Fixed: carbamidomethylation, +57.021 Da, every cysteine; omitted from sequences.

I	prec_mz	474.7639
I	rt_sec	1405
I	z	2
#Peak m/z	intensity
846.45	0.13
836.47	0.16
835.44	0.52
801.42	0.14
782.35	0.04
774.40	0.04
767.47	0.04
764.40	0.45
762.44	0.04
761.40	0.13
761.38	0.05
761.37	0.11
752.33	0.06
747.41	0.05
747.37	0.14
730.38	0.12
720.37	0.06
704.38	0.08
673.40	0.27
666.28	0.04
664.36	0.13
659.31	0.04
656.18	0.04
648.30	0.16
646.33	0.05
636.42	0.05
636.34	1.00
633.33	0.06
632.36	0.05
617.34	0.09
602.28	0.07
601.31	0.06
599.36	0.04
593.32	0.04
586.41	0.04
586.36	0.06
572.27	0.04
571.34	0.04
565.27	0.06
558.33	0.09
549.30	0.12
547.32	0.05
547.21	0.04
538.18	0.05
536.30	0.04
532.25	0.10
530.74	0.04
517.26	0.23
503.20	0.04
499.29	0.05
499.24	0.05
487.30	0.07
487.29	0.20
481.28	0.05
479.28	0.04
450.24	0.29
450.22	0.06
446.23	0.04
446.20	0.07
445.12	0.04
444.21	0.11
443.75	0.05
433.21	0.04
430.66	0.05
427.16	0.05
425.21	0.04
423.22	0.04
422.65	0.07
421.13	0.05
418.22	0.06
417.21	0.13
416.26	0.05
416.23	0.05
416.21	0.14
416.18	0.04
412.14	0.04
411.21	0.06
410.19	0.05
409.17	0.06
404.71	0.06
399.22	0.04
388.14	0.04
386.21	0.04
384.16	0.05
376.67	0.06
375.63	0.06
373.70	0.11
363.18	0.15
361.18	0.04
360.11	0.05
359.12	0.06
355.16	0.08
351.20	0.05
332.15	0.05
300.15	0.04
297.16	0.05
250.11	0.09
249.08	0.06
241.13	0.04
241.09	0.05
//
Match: IAQSVFQR
Probability: 0.99
Modifications: none | Theoretical neutral mass: 947.5189 Da | Mass error: -5.9 ppm | Share of listed intensity explained: 32% | Cleavages seen: 6 of 7 | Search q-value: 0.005 | Protein match: methylmalonate-semialdehyde dehydrogenase (CoA acylating) (iolA, A0A0H3C960) | Location: 230-237 | Taxon: Caulobacter vibrioides | Order taken from the database: F6-Q7
What each peak is: 450.24 = y(3), 549.30 = y(4), 636.34 = y(5), 764.40 = y(6), 835.44 = y(7), 418.22 = y(7)^2, 499.29 = b(5), 774.40 = b(7), 433.21 = y(3)-17, 747.37 = y(6)-17, 373.70 = y(6)-18^2, 481.28 = b(5)-18

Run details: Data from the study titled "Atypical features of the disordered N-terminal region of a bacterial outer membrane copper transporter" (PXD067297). organism=Caulobacter vibrioides NA1000. The sample: strain: NA1000; medium: PYE. Enzyme: trypsin. Instrument used: timsTOF Pro.